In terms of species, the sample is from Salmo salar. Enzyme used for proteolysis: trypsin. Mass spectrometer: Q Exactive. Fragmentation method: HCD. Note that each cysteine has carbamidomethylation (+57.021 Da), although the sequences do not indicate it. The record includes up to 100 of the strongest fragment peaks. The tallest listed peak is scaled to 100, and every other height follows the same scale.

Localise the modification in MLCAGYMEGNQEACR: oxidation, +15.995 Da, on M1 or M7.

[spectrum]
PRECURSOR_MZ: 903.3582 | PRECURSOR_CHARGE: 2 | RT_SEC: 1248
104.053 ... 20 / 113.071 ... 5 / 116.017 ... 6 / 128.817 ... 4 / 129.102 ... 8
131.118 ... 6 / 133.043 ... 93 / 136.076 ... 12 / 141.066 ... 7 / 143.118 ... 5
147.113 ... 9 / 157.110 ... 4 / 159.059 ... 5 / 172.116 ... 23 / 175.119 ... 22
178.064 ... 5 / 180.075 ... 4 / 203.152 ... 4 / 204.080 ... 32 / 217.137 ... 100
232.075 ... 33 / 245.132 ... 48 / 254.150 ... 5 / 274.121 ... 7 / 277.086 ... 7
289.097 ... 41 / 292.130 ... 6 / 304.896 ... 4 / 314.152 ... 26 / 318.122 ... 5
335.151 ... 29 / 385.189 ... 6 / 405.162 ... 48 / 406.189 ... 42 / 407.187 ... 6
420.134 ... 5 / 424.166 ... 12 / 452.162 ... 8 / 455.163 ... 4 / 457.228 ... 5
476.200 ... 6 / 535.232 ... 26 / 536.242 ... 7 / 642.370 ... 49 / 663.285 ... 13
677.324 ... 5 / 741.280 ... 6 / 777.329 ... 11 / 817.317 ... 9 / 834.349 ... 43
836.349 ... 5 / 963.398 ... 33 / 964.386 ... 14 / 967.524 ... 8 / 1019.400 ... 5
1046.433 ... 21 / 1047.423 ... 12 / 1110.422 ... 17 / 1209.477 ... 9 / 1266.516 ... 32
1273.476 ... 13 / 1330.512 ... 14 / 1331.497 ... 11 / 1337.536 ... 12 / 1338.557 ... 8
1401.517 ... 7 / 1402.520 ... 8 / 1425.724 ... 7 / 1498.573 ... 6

The site that agrees with b2+ at 245.132, b3+ at 405.162 and y9+ at 1110.422 is M7 and not M1. The modified site is M7, giving MLCAGYM[Oxidation]EGNQEACR.

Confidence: high, 99%
Assignments: a2+ (217.14); imm C(cam) (133.04); b3+ (405.16); b2+ (245.13); y7+ (834.35); y3+ (406.19); int CAG (289.10); y8+ (963.40); int CA (232.08); int CA-CO (204.08); y11-CH4SO+ (1266.52); y2+ (335.15); y4+ (535.23); y1+ (175.12); y9-CH4SO+ (1046.43); imm M (104.05); y9+ (1110.42); y11+ (1330.51); y5+ (663.29); y10+ (1273.48); imm Y (136.08); y6+ (777.33); y7-NH3+ (817.32); int CAGY (452.16); int M[Oxidation]E (277.09); int LC (274.12); b4+ (476.20); int AGY (292.13); y2-NH3+ (318.12)